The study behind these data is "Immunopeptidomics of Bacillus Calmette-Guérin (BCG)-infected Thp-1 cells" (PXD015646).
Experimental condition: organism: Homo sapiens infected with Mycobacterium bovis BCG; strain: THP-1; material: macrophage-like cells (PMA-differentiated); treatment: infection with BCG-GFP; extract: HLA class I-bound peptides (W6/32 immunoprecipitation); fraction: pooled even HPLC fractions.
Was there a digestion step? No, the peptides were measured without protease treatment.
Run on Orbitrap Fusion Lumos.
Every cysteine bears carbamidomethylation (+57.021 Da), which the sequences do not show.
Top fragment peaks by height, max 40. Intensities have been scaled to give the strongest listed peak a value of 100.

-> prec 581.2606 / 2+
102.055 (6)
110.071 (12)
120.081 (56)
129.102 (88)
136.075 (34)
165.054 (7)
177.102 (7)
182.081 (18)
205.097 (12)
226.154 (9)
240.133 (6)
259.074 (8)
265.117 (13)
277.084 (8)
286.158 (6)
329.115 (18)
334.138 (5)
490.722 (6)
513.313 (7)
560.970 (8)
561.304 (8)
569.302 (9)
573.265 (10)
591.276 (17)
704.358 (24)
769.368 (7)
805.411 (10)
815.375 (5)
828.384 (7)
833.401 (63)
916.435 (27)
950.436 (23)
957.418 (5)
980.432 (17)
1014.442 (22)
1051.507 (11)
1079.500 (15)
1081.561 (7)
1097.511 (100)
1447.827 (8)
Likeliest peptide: FGEKEIEM[Oxidation]Y
Chance of being right: 99%
PTMs: oxidation on M8
Elemental formula: C52H76N10O18S
Precursor error: +0.6 ppm
Ions assigned: b7+ (833.401), imm(F) (120.081), imm(Y) (136.075), b8-CH4SO+ (916.435), b6+ (704.358), y8+ (1014.442), y1+ (182.081), y2+ (329.115), b5+ (591.276), b8+ (980.432), y2-CH4SO+ (265.117), b2+ (205.097), b5-H2O+ (573.265), a7+ (805.411), internal-EM[Oxidation]-H2O (259.074), internal-EM[Oxidation] (277.084), y6+ (828.384), a2+ (177.102), imm(E) (102.055), b8++ (490.722), b3+ (334.138), y7+ (957.418)